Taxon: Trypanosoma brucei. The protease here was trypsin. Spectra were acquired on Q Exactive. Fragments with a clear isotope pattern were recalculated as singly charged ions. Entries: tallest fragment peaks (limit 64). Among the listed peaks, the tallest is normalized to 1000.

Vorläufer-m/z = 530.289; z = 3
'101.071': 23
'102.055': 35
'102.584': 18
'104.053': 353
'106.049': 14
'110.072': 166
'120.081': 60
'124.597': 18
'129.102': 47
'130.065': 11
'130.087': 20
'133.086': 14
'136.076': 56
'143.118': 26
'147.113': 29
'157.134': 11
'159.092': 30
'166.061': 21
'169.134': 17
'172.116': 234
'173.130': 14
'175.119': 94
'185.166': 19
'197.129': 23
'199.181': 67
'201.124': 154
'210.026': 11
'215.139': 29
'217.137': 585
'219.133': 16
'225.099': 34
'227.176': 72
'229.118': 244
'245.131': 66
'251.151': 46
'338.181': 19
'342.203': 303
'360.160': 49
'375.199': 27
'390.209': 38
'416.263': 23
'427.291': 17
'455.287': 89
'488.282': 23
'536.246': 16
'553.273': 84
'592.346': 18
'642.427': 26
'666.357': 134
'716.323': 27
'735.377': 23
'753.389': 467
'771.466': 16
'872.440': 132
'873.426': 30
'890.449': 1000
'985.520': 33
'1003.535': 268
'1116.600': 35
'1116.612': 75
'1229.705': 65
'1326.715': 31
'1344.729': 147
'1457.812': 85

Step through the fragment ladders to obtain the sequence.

Given a precursor m/z of 530.289 and a charge of 3+, the neutral mass equals 1587.845 Da.

y ions read from the C-terminal end; the starting point is water plus a proton (19.018):
y1 175.119: +156.101 = R
y3 390.209: +215.090 = possibly N + T, or Q + S (order not shown)
y4 553.273: +163.064 = Y
y5 666.357: +113.084 = L/I
y6 753.389: +87.032 = S
y7 890.449: +137.060 = H
y8 1003.535: +113.086 = L/I
y9 1116.612: +113.077 = L/I
y10 1229.705: +113.093 = L/I
y11 1344.729: +115.024 = D
y12 1457.812: +113.083 = L/I
MH+ minus the last y ion: 131.04 = M

b ions read from the N-terminal end; the starting point is a proton (1.007):
b2 245.131: +244.124 = possibly F + P, or L/I + M (order not shown)
b3 360.160: +115.029 = D

Reading, N- to C-terminus: MLDLLLHSLY[215.090 Da]R (unresolved stretches are given as masses). L = Leu or Ile.

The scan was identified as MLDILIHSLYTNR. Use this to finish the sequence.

TN accounts for the 215.090 gap (calc. 215.091).
The whole peptide comes to 1587.844 Da, against 1587.845 measured.

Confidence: near certain, 99%
Interpreted peaks: 104.053 (imm M); 110.072 (imm H); 136.076 (imm Y); 173.130 (internal SL-CO); 175.119 (y1); 199.181 (internal IL-CO); 201.124 (internal SL); 217.137 (a2); 225.099 (internal HS); 227.176 (internal IL); 229.118 (internal LD); 245.131 (b2); 251.151 (internal IH); 338.181 (internal IHS); 342.203 (internal LDI); 360.160 (b3); 390.209 (y3); 455.287 (internal LDIL); 536.246 (y4-NH3); 553.273 (y4); 666.357 (y5); 735.377 (y6-H2O); 753.389 (y6); 872.440 (y7-H2O); 873.426 (y7-NH3); 890.449 (y7); 985.520 (y8-H2O); 1003.535 (y8); 1116.612 (y9); 1229.705 (y10); 1326.715 (y11-H2O); 1344.729 (y11); 1457.812 (y12)